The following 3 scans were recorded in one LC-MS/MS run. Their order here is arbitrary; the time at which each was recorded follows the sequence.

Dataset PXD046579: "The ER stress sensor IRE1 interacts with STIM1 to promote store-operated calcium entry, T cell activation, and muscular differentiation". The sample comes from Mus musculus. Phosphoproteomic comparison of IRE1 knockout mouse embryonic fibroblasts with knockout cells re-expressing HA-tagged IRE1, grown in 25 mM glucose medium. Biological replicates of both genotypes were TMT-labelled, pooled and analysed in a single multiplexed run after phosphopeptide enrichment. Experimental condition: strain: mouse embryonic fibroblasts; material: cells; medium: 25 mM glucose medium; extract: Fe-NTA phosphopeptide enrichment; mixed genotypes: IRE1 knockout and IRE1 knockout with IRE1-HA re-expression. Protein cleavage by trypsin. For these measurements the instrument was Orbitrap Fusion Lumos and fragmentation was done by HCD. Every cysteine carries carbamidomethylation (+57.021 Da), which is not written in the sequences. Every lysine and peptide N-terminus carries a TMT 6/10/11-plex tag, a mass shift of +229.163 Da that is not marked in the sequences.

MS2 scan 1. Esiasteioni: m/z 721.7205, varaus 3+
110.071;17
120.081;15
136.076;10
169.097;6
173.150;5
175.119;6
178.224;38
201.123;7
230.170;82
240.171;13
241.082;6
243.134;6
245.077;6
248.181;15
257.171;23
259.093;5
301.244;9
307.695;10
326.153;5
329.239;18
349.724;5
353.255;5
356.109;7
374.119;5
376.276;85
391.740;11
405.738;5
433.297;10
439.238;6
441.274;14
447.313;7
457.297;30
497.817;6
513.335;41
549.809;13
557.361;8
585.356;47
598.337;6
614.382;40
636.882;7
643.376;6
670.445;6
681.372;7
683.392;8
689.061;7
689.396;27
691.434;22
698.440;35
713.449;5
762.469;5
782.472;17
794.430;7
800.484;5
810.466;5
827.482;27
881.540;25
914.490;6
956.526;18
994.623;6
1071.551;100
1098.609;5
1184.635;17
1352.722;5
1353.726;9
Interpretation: VQQLEEDIVS[Phospho]VTHK (99%)
Identified fragments: Imm-H (110.07) | internal VT (201.12) | cleaved tag (230.17) | internal EE-18 (241.08) | internal LE (243.13) | internal ED (245.08) | y2^2 (257.17) | internal EE (259.09) | a1 (301.24) | y3^2 (307.70) | b1 (329.24) | internal EED-18 (356.11) | internal EED (374.12) | y1 (376.28) | y5-98^2 (391.74) | y6-98^2 (441.27) | b2 (457.30) | y7-98^2 (497.82) | y2 (513.34) | a3 (557.36) | b3 (585.36) | y3 (614.38) | a4 (670.45) | prec-98^3 (689.06) | b4 (698.44) | y4 (713.45) | y5-98 (782.47) | b5 (827.48) | y6-98 (881.54) | b6 (956.53) | y7-98 (994.62) | b7 (1071.55) | b8 (1184.64) | b10-98 (1352.72)
Elution time: 180.9 minutes

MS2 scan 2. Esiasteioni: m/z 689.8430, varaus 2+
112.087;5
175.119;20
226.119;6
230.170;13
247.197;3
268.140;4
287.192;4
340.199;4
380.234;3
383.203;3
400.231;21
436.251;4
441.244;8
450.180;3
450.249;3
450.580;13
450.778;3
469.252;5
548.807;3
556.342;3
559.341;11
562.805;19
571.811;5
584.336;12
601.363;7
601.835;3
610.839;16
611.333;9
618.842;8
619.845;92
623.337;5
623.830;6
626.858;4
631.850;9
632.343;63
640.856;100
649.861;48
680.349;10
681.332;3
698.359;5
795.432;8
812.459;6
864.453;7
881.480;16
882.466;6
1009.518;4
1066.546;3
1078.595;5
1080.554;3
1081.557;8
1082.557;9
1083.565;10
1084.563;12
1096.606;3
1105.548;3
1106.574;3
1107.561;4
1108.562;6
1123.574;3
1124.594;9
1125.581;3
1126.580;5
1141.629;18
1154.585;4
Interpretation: GTGRPNS[Phospho]PQR (99%)
Identified fragments: Imm-R-17 (112.09) | y1 (175.12) | cleaved tag (230.17) | b1 (287.19) | y3-17 (383.20) | y3 (400.23) | b7-98^2 (441.24) | y4-98 (469.25) | b4-17 (584.34) | b4 (601.36) | prec-98^2 (640.86) | y6-98 (680.35) | prec-17^2 (681.33) | b6-17 (795.43) | b6 (812.46) | b7-98 (881.48)
Elution time: 16.5 minutes

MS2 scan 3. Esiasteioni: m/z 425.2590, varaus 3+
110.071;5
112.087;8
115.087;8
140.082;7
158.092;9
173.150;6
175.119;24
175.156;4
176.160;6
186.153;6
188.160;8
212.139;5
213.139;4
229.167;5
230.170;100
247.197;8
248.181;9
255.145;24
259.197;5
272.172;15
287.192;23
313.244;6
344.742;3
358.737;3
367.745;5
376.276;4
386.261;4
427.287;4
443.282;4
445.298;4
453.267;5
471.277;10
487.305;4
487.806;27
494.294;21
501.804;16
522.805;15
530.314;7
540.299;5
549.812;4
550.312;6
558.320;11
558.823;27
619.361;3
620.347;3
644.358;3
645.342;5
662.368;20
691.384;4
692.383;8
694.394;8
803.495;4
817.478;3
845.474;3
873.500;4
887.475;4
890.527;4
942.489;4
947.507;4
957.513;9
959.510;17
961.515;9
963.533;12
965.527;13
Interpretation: GPSSSKPR (99%)
Identified fragments: Imm-R-17 (112.09) | y1-17 (158.09) | y1 (175.12) | cleaved tag (230.17) | y2-17 (255.15) | a1 (259.20) | y2 (272.17) | b1 (287.19) | y4^2 (358.74) | a3 (443.28) | b3-18 (453.27) | b3 (471.28) | y7^2 (494.29) | b6^2 (501.80) | b4-18 (540.30) | internal SSSK (619.36) | b5 (645.34) | y5 (803.50) | y6-17 (873.50) | y6 (890.53)
Elution time: 26.8 minutes